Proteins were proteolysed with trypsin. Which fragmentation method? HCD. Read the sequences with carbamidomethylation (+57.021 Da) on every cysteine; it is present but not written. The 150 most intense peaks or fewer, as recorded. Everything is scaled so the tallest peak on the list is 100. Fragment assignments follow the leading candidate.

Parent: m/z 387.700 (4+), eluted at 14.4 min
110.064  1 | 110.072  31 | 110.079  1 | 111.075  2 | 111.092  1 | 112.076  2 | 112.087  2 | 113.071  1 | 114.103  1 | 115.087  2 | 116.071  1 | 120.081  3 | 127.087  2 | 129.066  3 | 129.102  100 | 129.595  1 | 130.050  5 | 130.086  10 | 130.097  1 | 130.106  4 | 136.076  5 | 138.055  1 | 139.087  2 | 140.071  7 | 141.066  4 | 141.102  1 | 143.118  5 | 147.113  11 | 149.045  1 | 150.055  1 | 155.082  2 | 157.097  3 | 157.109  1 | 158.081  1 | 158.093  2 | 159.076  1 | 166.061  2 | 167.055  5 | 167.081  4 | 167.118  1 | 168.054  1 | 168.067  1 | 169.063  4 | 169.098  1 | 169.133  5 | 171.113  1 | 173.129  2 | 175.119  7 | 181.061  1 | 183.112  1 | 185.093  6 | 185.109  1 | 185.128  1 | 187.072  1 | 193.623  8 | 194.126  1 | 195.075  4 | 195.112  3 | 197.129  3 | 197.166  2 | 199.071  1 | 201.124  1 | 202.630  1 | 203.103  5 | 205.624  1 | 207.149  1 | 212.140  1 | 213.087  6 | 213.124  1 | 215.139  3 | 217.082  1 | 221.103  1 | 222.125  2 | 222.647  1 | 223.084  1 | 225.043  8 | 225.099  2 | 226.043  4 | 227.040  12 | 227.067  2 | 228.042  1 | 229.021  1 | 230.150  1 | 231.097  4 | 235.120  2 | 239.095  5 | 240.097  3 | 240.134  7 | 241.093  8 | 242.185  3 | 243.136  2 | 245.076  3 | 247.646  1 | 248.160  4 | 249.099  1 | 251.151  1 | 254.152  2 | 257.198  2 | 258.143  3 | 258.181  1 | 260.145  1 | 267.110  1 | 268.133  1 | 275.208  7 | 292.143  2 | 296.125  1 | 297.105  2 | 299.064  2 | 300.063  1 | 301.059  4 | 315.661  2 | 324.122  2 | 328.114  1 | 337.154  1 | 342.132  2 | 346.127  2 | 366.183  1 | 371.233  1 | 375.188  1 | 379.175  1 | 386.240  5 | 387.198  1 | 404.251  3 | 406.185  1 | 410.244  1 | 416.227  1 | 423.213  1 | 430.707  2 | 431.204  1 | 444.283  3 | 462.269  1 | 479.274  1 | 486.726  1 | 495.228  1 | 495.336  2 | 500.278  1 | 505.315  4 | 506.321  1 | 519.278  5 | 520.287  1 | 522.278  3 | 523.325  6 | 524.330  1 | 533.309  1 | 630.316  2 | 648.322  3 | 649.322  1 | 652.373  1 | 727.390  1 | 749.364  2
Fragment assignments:
* 147.113 = y_1 +K
* 275.208 = y_2 +K
* 404.251 = y_3 +E
* 202.630 = y_3++
* 519.278 = y_4 +D
* 260.145 = y_4++
* 648.322 = y_5 +E
* 749.364 = y_6 +T
* 375.188 = y_6++
* 187.072 = b_2 +EG
* 129.102 = y_1-H2O
* 130.086 = y_1-NH3
* 257.198 = y_2-H2O
* 258.181 = y_2-NH3
* 129.595 = y_2-NH3++
* 386.240 = y_3-H2O
* 193.623 = y_3-H2O++
* 630.316 = y_5-H2O
* 315.661 = y_5-H2O++
* 366.183 = y_6-H2O++
* 430.707 = y_7-H2O++
* 495.228 = y_8-H2O++
* 169.063 = b_2-H2O
* 410.244 = b_4-H2O
* 205.624 = b_4-H2O++
* 523.325 = b_5-H2O
* 652.373 = b_6-H2O
* 159.076 = a_2
* 194.126 = y_3-H2O++ M+1
* 524.330 = b_5-H2O M+1
* 649.322 = y_5 M+1
Proposed peptides:
1. EGLKLEETEDEKK, probability 99%
Modified residues: none | Formula: C65H110N16O27 | Theoretical neutral mass: 1546.7726 Da | Cleavages seen: 7 of 12 | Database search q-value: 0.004 | Observed mass: 1546.771 Da | Stretches of unproven order: E1-G2, L3-E7